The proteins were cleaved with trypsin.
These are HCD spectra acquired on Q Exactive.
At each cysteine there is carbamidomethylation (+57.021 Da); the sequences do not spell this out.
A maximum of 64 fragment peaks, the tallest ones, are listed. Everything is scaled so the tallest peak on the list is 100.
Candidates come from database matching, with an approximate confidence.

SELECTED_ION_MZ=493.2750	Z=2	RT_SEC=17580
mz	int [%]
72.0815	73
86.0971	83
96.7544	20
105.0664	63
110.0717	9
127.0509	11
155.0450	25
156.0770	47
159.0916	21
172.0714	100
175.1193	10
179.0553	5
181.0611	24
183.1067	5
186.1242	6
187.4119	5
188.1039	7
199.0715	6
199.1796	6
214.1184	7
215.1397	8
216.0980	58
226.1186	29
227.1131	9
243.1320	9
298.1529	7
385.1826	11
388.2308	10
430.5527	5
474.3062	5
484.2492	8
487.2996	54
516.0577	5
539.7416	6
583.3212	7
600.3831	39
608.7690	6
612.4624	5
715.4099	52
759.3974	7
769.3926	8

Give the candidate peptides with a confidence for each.
GNVDIVNVR
Match probability: 99%
Alternatives: none in contention

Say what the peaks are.
72.0815	Imm-V
86.0971	Imm-L/I
155.0450	b2-NH3
172.0714	b2
175.1193	y1
186.1242	internal NV-CO
214.1184	internal NV
388.2308	y3
487.2996	y4
600.3831	y5
715.4099	y6

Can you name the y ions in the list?
y1, y3, y4, y5 and y6.

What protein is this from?
Lysosome-associated membrane glycoprotein 1 (TRIADDRAFT_51428, B3RJ67, Trichoplax adhaerens), residues 208 to 216.

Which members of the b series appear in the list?
b2.